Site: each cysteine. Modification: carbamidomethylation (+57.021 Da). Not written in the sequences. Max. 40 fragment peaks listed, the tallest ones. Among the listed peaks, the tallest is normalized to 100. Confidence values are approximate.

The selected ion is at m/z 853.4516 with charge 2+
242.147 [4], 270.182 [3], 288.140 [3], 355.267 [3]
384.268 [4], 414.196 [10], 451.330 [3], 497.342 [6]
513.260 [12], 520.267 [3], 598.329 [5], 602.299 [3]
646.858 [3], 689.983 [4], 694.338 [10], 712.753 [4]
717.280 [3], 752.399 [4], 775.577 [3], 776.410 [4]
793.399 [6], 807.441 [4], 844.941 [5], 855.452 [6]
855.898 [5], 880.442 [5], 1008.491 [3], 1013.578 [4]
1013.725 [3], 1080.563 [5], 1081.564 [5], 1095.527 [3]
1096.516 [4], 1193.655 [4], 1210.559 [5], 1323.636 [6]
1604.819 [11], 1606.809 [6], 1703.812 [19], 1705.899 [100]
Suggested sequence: VGLLIDSSQVSSGSQTK (99%)
Modifications: none
Chemical formula: C71H124N20O28
Calculated mass: 1704.8894 Da
Mass error: -0.4 ppm
Explained intensity: 49%
Cleavages seen: 9 of 16
Protein: von Willebrand factor A domain-containing protein 3A (Vwa3a, Q3UVV9)
Protein positions: 144-160
Neutral mass: 1704.889 Da
Residues the ladder does not order: G2-L3, S8-Q9, G13-K17
Annotated peaks:
242.147 [4] unassigned, 270.182 [3] b3, 288.140 [3] unassigned, 355.267 [3] unassigned
384.268 [4] unassigned, 414.196 [10] unassigned, 451.330 [3] unassigned, 497.342 [6] unassigned
513.260 [12] unassigned, 520.267 [3] y5, 598.329 [5] unassigned, 602.299 [3] unassigned
646.858 [3] unassigned, 689.983 [4] unassigned, 694.338 [10] y7, 712.753 [4] unassigned
717.280 [3] unassigned, 752.399 [4] unassigned, 775.577 [3] unassigned, 776.410 [4] unassigned
793.399 [6] y8, 807.441 [4] unassigned, 844.941 [5] prec-NH3++, 855.452 [6] unassigned
855.898 [5] unassigned, 880.442 [5] unassigned, 1008.491 [3] y10, 1013.578 [4] unassigned
1013.725 [3] unassigned, 1080.563 [5] unassigned, 1081.564 [5] unassigned, 1095.527 [3] y11
1096.516 [4] unassigned, 1193.655 [4] unassigned, 1210.559 [5] y12, 1323.636 [6] y13
1604.819 [11] unassigned, 1606.809 [6] y16, 1703.812 [19] unassigned, 1705.899 [100] prec

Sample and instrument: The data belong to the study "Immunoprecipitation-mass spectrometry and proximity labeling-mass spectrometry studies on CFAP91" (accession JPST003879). Species: Mus musculus. Experimental condition: method: nanoLC-MS/MS, timsTOF Pro. enzyme=trypsin.